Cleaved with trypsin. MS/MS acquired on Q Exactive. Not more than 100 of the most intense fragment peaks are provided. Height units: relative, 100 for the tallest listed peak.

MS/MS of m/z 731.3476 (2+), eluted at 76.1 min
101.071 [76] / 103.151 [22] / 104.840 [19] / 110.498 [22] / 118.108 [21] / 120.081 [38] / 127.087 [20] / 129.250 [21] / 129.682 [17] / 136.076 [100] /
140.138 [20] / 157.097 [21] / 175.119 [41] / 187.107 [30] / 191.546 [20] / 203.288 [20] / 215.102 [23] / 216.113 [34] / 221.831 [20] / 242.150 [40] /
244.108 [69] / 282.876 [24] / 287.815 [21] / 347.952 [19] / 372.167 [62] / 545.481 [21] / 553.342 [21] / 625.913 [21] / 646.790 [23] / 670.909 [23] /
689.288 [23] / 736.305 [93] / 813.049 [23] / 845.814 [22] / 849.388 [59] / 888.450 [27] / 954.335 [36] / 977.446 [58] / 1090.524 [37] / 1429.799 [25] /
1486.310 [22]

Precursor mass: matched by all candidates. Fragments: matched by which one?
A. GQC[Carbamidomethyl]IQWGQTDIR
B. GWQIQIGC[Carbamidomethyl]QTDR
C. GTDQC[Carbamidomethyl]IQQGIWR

(B)
Count of matched b and y ions: 1 for A, 7 for B and 1 for C.

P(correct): 99%
Matched peaks: 101.071 (immonium Q); 175.119 (y1); 216.113 (a2); 244.108 (b2); 372.167 (b3); 736.305 (y6); 849.388 (y7); 977.446 (y8); 1090.524 (y9)